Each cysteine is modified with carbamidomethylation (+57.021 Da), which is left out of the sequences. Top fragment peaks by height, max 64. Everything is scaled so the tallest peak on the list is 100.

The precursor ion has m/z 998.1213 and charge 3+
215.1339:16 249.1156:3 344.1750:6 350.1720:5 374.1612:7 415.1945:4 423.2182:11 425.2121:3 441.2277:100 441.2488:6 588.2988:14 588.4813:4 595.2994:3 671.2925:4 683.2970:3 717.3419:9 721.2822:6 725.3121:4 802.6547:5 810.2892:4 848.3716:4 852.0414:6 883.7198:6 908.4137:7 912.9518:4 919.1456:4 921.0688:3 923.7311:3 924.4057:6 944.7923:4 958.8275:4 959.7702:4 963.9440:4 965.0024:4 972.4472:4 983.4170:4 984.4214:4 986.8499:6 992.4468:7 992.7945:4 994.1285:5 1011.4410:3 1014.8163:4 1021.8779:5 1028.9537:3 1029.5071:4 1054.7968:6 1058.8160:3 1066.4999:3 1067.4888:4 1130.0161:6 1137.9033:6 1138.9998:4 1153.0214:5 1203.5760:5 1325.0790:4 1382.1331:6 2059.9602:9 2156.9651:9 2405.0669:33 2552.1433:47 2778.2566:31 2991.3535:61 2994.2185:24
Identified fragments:
344.1750: y3
441.2277: y4
588.2988: y5
717.3419: y6
848.3716: y7
350.1720: b3
908.4137: b16^2+
2405.0669: b21
2552.1433: b22
1325.0790: b23^2+
2778.2566: b24
423.2182: y4-H2O
1130.0161: b20-NH3^2+
992.4468: p-NH3^3+
Candidate sequences: {"FTTTGDTICDEQHPVILESMEFPEPV": 0.90}
Calculated monoisotopic mass: 2991.3518 Da
Mass error: -3.2 ppm
Explained intensity: 47%
Cleavages seen: 8 of 25
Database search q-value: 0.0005
Residues the ladder does not order: F1-T3, T4-I16, L17-S19, P25-V26

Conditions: Cleaved with trypsin.